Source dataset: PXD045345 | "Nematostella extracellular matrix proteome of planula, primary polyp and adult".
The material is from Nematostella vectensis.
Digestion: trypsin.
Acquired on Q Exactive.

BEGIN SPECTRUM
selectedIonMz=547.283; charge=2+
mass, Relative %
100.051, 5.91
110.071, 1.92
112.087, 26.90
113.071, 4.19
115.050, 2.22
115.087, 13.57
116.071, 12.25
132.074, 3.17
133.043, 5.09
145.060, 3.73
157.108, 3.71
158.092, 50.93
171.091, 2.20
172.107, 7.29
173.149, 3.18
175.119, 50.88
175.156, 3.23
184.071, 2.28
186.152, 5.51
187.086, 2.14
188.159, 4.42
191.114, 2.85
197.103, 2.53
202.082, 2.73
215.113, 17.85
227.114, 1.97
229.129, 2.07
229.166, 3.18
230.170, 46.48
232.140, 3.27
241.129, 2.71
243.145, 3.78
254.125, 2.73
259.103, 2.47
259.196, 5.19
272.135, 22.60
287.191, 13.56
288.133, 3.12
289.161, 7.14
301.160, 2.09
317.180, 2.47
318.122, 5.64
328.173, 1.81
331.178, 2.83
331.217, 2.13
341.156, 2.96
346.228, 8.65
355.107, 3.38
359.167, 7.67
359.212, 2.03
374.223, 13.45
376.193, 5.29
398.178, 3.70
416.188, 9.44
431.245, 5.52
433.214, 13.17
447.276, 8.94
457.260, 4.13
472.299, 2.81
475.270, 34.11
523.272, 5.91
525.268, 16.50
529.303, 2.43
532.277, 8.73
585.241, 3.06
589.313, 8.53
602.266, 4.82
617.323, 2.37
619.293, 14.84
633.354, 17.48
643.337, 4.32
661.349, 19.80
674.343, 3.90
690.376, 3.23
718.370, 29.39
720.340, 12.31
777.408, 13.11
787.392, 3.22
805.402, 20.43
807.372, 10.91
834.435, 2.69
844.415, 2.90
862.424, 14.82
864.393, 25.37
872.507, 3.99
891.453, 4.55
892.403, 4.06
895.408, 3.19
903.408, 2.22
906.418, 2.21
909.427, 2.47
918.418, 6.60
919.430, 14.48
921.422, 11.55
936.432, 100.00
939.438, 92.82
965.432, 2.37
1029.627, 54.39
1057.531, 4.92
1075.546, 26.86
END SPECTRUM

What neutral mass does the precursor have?
Neutral mass = 2 × (m/z − 1.00728) = 1092.551 Da.

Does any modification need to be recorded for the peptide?
Reportable modification: yes; a TMT 6/10/11-plex tag on the N-terminus.

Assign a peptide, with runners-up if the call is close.
(+229.16)-GSTWGSGGR, probability 0.99

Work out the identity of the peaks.
immonium R-NH3 112.087; y1-H2O+ 157.108; y1-NH3+ 158.092; y1+ 175.119; GSG-H2O internal 184.071; GSG internal 202.082; y2-NH3+ 215.113; intact tag 230.170; y2+ 232.140; GSGG internal 259.103; a1+ 259.196; y3-NH3+ 272.135; b1+ 287.191; y3+ 289.161; a2+ 346.228; y4-NH3+ 359.167; b2+ 374.223; y4+ 376.193; y5-NH3+ 416.188; y5+ 433.214; a3+ 447.276; b3-H2O+ 457.260; b3+ 475.270; y6-NH3+ 602.266; y6+ 619.293; a4+ 633.354; b4-H2O+ 643.337; b4+ 661.349; a5+ 690.376; b5+ 718.370; y7+ 720.340; a6+ 777.408; b6-H2O+ 787.392; b6+ 805.402; y8+ 807.372; b7-H2O+ 844.415; b7+ 862.424

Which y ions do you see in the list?
y1, y2, y3, y4, y5, y6, y7 and y8.

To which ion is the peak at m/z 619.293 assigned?
m/z 619.293 is identified as y6+, representing the last 6 residues (WGSGGR), charge 1+.